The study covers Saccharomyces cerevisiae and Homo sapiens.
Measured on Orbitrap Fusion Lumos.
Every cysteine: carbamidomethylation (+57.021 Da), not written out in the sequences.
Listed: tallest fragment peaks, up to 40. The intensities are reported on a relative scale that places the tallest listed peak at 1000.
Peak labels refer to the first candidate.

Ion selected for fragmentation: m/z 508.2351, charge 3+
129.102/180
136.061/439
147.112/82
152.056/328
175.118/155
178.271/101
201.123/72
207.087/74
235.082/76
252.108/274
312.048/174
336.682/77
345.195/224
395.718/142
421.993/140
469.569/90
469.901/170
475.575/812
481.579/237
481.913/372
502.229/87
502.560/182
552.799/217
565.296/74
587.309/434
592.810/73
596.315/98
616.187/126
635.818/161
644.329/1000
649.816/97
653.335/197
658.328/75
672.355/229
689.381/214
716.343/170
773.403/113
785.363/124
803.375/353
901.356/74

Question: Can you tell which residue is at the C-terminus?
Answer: R, that is, arginine.

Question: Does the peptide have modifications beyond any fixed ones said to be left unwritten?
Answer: Yes. What should be reported: phosphorylation on S3.

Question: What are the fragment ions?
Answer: y11-H3PO4^2 = 644.329 | precursor-H3PO4^3 = 475.575 | y10-H3PO4^2 = 587.309 | b2 = 252.108 | y5-NH3 = 672.355 | y5^2 = 345.195 | y9^2 = 552.799 | y5 = 689.381 | precursor-NH3^3 = 502.560 | y1 = 175.118 | y6^2 = 395.718 | b5-H2O = 616.187 | y6-NH3 = 773.403 | precursor-H2O^3 = 502.229 | y5-NH3^2 = 336.682 | b2-NH3 = 235.082 | int TV = 201.123

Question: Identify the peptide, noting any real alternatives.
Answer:
  HNS[Phospho]NTVTPNFRR (very strong, 98%)

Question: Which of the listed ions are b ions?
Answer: b2.

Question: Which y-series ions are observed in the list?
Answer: y1, y5, y6 and y9.